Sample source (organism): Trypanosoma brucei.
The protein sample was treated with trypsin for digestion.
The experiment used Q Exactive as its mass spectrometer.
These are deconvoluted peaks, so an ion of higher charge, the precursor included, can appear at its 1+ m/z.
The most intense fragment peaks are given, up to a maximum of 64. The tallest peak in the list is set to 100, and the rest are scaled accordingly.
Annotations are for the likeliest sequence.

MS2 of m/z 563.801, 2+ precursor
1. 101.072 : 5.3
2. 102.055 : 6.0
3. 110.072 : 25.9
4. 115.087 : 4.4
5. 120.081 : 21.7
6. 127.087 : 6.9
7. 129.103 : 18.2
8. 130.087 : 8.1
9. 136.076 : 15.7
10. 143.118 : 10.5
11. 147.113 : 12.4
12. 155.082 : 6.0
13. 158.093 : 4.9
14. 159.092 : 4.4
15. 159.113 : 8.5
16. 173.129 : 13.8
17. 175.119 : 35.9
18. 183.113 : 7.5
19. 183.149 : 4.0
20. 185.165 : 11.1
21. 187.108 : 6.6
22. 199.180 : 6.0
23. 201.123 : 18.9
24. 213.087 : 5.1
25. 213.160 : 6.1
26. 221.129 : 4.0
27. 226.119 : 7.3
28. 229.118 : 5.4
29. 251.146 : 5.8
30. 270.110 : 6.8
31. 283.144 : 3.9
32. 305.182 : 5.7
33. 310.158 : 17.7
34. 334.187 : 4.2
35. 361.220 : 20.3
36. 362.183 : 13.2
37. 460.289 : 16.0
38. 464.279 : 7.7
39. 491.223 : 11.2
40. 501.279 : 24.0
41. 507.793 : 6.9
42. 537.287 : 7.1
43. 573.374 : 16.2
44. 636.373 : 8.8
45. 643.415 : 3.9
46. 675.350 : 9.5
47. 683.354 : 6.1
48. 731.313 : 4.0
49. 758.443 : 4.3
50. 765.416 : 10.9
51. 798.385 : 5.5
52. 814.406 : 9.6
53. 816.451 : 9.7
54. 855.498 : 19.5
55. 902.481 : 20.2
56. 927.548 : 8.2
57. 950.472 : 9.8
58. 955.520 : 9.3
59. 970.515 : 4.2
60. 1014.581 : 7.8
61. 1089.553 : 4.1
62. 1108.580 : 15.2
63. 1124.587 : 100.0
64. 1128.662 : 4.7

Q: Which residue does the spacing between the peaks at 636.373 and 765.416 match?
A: The gap comes to 129.043. The residue that fits is glutamate (E), residue mass 129.043.

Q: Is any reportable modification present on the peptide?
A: Yes. The peptide carries the following: cyclisation to pyroglutamate on the N-terminus.

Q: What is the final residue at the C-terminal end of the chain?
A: Lysine (K)

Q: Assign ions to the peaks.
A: 101.072 Imm-Q, 102.055 Imm-E, 110.072 Imm-H, 120.081 Imm-F, 129.103 y1-H2O, 130.087 y1-NH3, 147.113 y1, 305.182 y3, 334.187 a3, 362.183 b3, 491.223 b4, 636.373 y6, 675.350 b6, 765.416 y7, 902.481 y8

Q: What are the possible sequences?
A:
* [Gln->pyro-Glu]-QLHEAIFGTK | 0.90

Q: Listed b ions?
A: b3, b4 and b6.

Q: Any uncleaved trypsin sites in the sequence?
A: Missed sites: 0.